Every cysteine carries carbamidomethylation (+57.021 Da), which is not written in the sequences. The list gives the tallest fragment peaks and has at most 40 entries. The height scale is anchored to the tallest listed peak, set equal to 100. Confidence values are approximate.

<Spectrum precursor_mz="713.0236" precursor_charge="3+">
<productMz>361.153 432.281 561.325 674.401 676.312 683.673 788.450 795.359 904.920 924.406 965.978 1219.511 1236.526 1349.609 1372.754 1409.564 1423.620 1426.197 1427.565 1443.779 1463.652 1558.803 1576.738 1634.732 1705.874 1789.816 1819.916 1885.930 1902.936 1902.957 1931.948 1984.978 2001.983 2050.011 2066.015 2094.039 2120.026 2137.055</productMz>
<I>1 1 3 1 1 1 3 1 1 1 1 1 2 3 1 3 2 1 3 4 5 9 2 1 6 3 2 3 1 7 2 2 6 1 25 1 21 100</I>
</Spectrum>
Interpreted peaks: y4 = 432.28, y5 = 561.33, y6 = 674.40, y7 = 788.45, y12 = 1372.75, y13 = 1443.78, y14 = 1558.80, y15 = 1705.87, y16 = 1819.92, y17 = 1902.96, y18 = 2066.02, b11 = 1236.53, b12 = 1349.61, b13 = 1463.65, b14 = 1576.74, y17-NH3 = 1885.93, b11-NH3 = 1219.51, b16-NH3 = 1789.82, p = 2137.06, internal YT(-h2o)N = 361.15
Call: AYT(-h2o)NFDAERDALNIETAIK (0.90)
Calculated mass: 2136.0487 Da; Mass error: +0.1 ppm; Intensity explained: 78%; Cleavages seen: 12 of 18; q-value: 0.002; Residues whose order the peaks leave open: E8-A11, T16-K19

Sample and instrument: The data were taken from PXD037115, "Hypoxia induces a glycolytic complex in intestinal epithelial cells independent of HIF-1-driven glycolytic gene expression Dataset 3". The sample derives from Homo sapiens. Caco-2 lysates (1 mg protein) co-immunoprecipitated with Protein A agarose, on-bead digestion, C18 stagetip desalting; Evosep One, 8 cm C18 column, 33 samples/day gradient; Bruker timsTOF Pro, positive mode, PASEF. Sample conditions: strain: Caco-2; material: cells. For digestion, trypsin was used. Peaks come from MaxQuant's processed lists, in which most multiply charged fragments are given as 1+.